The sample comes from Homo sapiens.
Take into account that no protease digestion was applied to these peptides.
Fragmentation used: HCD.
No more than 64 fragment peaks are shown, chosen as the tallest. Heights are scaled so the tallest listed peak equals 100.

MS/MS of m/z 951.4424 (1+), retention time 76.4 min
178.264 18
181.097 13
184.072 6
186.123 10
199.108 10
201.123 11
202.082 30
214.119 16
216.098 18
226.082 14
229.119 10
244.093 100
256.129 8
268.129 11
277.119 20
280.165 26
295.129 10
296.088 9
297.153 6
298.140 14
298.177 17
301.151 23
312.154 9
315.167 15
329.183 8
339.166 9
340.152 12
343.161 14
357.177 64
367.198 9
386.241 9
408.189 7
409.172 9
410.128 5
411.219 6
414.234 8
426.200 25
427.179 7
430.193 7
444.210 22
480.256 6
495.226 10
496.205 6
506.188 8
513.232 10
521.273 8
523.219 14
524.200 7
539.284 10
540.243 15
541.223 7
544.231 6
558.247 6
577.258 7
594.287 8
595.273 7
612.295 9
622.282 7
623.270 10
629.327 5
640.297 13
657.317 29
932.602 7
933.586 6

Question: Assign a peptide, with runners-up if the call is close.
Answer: NELSNVEF
Conf.: 0.98

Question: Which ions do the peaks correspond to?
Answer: {"a2": 216.10, "b2": 244.09, "y2-H2O": 277.12, "y2": 295.13, "int(LSN-H2O)": 297.15, "int(SNV)": 301.15, "int(LSN)": 315.17, "a3": 329.18, "int(NVE)": 343.16, "b3": 357.18, "int(LSNV)": 414.23, "b4-H2O": 426.20, "b4-NH3": 427.18, "int(SNVE)": 430.19, "b4": 444.21, "b5-H2O": 540.24, "b5-NH3": 541.22, "b5": 558.25, "y5-H2O": 577.26, "y5": 595.27, "a6": 629.33, "b6-NH3": 640.30, "b6": 657.32}

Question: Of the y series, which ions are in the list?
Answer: y2 and y5.

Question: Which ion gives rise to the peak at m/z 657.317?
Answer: m/z 657.317 represents b6, namely the first 6 residues (NELSNV), charge 1+.